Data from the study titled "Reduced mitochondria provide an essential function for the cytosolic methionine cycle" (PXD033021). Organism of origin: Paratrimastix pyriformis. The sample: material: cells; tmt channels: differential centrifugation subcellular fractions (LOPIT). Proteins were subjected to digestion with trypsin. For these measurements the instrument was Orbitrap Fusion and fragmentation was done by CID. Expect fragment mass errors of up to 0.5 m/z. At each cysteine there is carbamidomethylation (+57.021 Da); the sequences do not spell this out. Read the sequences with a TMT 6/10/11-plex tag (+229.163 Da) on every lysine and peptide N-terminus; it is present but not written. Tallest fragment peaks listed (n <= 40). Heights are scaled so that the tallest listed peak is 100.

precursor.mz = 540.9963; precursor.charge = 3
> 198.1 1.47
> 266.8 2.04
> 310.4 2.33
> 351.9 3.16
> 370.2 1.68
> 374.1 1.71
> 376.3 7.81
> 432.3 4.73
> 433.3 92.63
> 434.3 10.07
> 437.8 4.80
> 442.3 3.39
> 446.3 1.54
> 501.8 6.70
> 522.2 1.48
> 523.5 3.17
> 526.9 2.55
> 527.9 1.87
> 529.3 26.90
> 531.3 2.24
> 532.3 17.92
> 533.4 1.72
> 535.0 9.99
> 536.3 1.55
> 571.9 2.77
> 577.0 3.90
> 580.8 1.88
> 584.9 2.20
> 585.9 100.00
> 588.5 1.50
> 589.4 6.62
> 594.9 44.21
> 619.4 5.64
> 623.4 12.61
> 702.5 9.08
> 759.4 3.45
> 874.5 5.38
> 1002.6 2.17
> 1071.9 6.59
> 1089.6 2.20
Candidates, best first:
1. VIFLGDQSVGK (high, 99%)
Mods: only the fixed ones
Precursor mass error: +1.1 ppm
Explained intensity: 83%
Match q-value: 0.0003
From protein: Ras-related protein Rab-7A (PAPYR_280, A0ABQ8UVA7)
Organism: Paratrimastix pyriformis
Measured neutral mass: 1619.967 Da
Residues the ladder does not order: V1-I2
Annotation:
  376.3 y(1)
  433.3 y(2)
  532.3 y(3)
  266.8 y(3)++
  619.4 y(4)
  310.4 y(4)++
  442.3 b(2)
  589.4 b(3)
  702.5 b(4)
  759.4 b(5)
  874.5 b(6)
  437.8 b(6)++
  1002.6 b(7)
  501.8 b(7)++
  1089.6 b(8)
  594.9 b(9)++
  623.4 b(10)++
  585.9 b(9)-H2O++
  535.0 precursor-H2O+++
  434.3 y(2) M+1
  533.4 y(3) M+1